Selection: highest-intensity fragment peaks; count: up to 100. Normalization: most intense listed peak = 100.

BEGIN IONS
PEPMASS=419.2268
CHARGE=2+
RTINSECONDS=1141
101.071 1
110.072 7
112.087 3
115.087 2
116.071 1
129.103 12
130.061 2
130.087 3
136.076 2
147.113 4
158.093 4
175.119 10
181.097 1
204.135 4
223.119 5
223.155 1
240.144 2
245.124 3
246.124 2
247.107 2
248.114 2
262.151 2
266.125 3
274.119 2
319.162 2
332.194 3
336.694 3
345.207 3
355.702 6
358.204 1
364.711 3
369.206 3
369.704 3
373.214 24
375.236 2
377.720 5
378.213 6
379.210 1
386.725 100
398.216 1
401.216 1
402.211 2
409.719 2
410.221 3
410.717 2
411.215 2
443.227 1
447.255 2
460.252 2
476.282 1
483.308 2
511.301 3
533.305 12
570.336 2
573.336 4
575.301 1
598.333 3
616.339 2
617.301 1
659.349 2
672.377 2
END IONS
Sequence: M[+15.9949]RGTISR isolated at M+1 (confidence 90%)
Theoretical neutral mass: 835.4334 Da | Explained intensity: 54% | Bonds covered: 6 of 6 | Order taken from the database: none
Peak identities: 386.725 prec-CH4SO 2+ | 533.305 y(5) | 175.119 y(1) | 158.093 y(1)-NH3 | 345.207 y(6) 2+ | 410.221 prec-H2O 2+ M+1 | 598.333 b(6)-CH4SO | 336.694 y(6)-NH3 2+ | 245.124 y(2)-NH3 | 112.087 imm(R-NH3) | 511.301 b(5)-CH4SO | 409.719 prec-H2O 2+ | 262.151 y(2) | 672.377 y(6)-NH3 | 375.236 y(3) | 240.144 b(2)-CH4SO | 476.282 y(4) | 575.301 b(5) | 398.216 b(4)-CH4SO

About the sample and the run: The sample material stems from Homo sapiens. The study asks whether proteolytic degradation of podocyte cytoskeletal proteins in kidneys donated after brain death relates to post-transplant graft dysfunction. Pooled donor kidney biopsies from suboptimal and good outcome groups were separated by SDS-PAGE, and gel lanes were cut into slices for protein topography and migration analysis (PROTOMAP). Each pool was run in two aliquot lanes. Sample conditions: run type: fraction series; material: kidney cortex biopsy, pooled; fraction: gel slice 16. Protein digestion was performed with trypsin. Spectra were acquired on Q Exactive HF.